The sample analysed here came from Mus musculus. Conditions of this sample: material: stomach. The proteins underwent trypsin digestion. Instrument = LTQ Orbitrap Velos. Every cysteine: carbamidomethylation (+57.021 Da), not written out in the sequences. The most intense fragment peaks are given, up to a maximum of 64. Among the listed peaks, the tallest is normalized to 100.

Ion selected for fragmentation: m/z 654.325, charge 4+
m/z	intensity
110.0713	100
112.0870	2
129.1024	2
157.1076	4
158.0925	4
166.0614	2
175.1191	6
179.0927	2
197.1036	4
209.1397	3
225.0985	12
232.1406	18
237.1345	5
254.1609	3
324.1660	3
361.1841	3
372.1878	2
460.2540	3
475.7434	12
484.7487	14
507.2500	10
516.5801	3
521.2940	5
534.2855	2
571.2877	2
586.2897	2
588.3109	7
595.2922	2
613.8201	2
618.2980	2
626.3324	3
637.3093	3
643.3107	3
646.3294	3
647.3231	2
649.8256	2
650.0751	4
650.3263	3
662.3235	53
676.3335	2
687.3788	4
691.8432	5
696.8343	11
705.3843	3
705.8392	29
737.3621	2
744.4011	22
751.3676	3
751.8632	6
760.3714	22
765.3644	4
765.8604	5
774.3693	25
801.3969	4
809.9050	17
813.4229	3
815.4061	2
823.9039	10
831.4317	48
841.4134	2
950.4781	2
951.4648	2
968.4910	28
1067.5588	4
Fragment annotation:
y1 +R: 175.1191
y2 +G: 232.1406
y3 +E: 361.1841
y4 +V: 460.2540
y5 +Q: 588.3109
y6 +V: 687.3788
y7 +G: 744.4011
y8 +S: 831.4317
y9 +H: 968.4910
y9++: 484.7487
y10 +V: 1067.5588
y10++: 534.2855
y12++ +SH: 646.3294
b2 +RP: 254.1609
b12++: 662.3235
b13++ +S: 705.8392
b14++ +H: 774.3693
b14+++: 516.5801
b15++ +V: 823.9039
b16+++ +H: 595.2922
b18+++ +SG: 643.3107
b19+++ +V: 676.3335
y1-H2O: 157.1076
y1-NH3: 158.0925
y5-NH3: 571.2877
y8-H2O: 813.4229
y9-H2O: 950.4781
y9-NH3: 951.4648
y9-H2O++: 475.7434
b2-NH3: 237.1345
b4-NH3: 521.2940
b6-NH3: 705.3843
b13-H2O++: 696.8343
b14-H2O++: 765.3644
b14-NH3++: 765.8604
parent-H2O++++: 649.8256
parent-NH3++++: 650.0751
internal SH-CO: 197.1036
internal SH: 225.0985
internal SHV: 324.1660
internal SGVQ: 372.1878
Imm-H: 110.0713
Imm-R-NH3: 112.0870
parent-NH3++++ isotope: 650.3263
Leading candidate: RPRQPSPSQSSDSHVHSGVQVEGR
Probability correct: 99%
PTMs: none
Matched intensity: 83%
Bonds covered: 13 of 23
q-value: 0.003
Protein: Truncated profilaggrin/filaggrin flaky tail mutant form (Flg, C1KG51)
Peptide ends: one end was not made by the enzyme